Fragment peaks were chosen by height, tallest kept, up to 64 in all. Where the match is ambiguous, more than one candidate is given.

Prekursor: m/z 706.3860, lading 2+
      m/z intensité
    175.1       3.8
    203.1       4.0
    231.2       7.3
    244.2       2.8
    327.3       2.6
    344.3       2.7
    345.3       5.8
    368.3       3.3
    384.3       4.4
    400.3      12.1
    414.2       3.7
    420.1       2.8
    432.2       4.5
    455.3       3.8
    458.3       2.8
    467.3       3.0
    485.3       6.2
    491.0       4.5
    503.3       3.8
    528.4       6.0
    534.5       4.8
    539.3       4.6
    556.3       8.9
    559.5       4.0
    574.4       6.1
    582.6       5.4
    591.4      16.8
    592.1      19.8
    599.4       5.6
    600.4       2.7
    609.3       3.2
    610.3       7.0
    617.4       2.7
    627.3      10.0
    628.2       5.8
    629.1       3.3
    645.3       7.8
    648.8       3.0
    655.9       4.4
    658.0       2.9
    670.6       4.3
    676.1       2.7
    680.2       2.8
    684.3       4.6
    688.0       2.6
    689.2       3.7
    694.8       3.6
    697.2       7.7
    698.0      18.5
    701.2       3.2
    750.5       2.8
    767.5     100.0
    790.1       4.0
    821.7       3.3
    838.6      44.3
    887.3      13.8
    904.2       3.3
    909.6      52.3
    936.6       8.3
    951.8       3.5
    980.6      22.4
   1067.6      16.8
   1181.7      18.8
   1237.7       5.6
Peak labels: 767.5: y7; 909.6: y9; 838.6: y8; 980.6: y10; 1181.7: y12; 591.4: y12++; 1067.6: y11; 400.3: y3; 627.3: b7-H2O; 556.3: b6-H2O; 645.3: b7; 231.2: b2; 485.3: b5-H2O; 574.4: b6; 528.4: y4; 345.3: b3; 1237.7: b13; 599.4: y5; 432.2: b4; 384.3: y7++; 655.9: y13++; 670.6: y6; 203.1: a2; 175.1: y1; 503.3: b5; 455.3: y9++; 414.2: b4-H2O; 750.5: y7-NH3; 600.4: y5 isotope
Candidate peptides:
- TENSAAAPAAKPKR | firm
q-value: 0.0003; Protein: Histone H1.0 (H1-0, A0A6J0T411); Precursor neutral mass: 1410.757 Da; Residues the ladder does not order: P12-K13

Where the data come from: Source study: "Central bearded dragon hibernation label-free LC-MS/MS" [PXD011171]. The sample under study is from Pogona vitticeps. Digestion of the proteins employed trypsin. Acquired on Orbitrap Fusion Lumos. The fragment scans are low resolution (about ±0.5 m/z).